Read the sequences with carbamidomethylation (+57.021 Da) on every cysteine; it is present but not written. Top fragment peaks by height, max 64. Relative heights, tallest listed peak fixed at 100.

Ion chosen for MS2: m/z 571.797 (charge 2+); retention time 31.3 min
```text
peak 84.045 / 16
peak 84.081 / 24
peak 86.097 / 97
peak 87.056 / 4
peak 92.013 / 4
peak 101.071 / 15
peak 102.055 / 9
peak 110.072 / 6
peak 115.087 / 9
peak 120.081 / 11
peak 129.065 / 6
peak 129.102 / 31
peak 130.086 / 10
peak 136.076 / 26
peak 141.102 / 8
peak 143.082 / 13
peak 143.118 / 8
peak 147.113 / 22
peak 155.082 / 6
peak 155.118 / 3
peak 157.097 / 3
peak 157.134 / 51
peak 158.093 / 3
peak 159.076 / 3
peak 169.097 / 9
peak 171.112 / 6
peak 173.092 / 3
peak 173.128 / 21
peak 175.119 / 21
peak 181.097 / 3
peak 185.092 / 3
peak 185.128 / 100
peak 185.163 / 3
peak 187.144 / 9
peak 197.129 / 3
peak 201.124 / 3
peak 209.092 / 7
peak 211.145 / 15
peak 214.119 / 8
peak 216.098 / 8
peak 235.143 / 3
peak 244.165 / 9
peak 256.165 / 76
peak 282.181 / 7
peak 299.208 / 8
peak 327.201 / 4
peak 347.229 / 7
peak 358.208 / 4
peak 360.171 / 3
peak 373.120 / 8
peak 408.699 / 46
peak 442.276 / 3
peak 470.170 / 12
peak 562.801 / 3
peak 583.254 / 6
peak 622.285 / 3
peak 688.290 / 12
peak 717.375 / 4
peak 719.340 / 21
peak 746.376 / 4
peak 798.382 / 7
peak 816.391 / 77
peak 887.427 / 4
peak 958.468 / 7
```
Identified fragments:
y(1) +K	147.11
y(3) +LS	347.23
y(5) +CD	622.29
y(6) +P	719.34
y(6)++	360.17
y(7) +P	816.39
y(7)++	408.70
y(8) +A	887.43
y(9) +A	958.47
b(2) +LA	185.13
b(3) +A	256.17
b(4) +A	327.20
y(1)-H2O	129.10
y(1)-NH3	130.09
y(7)-H2O	798.38
a(2)	157.13
a(4)	299.21
internal AA-CO	115.09
internal AP-CO	141.10
internal AA	143.08
internal AP	169.10
internal LS-CO	173.13
internal LS	201.12
internal AAA	214.12
internal PCD	373.12
internal PPCD	470.17
internal PPCDL	583.25
immonium K-NH3	84.08
immonium L/I	86.10
Assignment: LAAAPPCDLSK
How sure: 0.99
Theoretical neutral mass: 1141.5801 Da
Bonds covered: 7 of 10
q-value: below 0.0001
Protein: GST N-terminal domain-containing protein (PANT1444_LOCUS16821, A0A7S0HRT5)
Residues: 42-52
Organism: Phaeocystis antarctica

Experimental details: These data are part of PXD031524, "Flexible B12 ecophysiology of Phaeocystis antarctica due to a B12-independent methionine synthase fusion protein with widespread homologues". The sample is from Phaeocystis antarctica. Digestion was done with trypsin. The instrument was Q Exactive.